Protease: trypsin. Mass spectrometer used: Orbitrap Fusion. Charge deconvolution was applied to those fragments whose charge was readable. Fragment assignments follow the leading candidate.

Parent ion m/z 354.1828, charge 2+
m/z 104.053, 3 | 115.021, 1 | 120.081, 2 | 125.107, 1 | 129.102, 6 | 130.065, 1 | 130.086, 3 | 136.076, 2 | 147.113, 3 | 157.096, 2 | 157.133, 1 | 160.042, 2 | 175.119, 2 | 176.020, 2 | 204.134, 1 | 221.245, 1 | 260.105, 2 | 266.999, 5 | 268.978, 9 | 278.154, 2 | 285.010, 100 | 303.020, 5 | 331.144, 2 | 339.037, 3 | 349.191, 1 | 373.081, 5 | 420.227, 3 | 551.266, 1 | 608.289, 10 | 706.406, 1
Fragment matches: 147.113 [y1 +K], 278.154 [y2 +M], 349.191 [y3 +A], 420.227 [y4 +A], 551.266 [y5 +M], 608.289 [y6 +G], 157.096 [b2 +VG], 130.086 [y1-NH3], 129.102 [a2], 104.053 [immonium M]
Proposed peptide: VGMAAMK (secure, 99%)
Mods: none
Calculated monoisotopic mass: 706.3506 Da
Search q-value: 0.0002
Neutral mass: 706.351 Da
Order not shown by the fragments: none